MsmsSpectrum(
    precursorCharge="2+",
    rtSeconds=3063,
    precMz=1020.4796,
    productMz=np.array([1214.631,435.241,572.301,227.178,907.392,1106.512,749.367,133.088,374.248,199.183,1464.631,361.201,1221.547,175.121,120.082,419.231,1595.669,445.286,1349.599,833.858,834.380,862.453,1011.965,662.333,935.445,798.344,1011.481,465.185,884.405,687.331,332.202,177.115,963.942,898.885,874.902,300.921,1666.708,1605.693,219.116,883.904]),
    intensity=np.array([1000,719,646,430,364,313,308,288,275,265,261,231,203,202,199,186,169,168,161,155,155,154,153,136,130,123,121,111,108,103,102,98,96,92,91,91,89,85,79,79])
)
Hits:
1) ILFAMDQDGNTFDHPYR [99%]
Chemical formula: C91H130N24O28S; Share of listed intensity explained: 66%; Bonds covered: 13 of 16; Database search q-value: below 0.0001
Fragment ions: 120.08 imm. F, 175.12 y1, 199.18 a2, 219.12 FA internal, 227.18 b2, 332.20 LFA internal, 374.25 b3, 435.24 y3, 445.29 b4, 465.19 FAMD internal, 572.30 y4, 687.33 y5, 798.34 y13^2, 833.86 y14^2, 898.89 y15-17^2, 907.39 y15^2, 935.45 y7, 963.94 y16^2, 1011.48 prec-18^2, 1011.97 prec-17^2, 1106.51 y9, 1221.55 y10, 1349.60 y11, 1464.63 y12, 1595.67 y13, 1666.71 y14

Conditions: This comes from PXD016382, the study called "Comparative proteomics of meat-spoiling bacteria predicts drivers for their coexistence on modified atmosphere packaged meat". Recorded for this sample: material: bacterial cells; medium: meat simulation medium; time: exponential growth phase. The peptides come from proteins digested with trypsin. The instrument in this experiment was Q Exactive HF-X; ions were fragmented by HCD.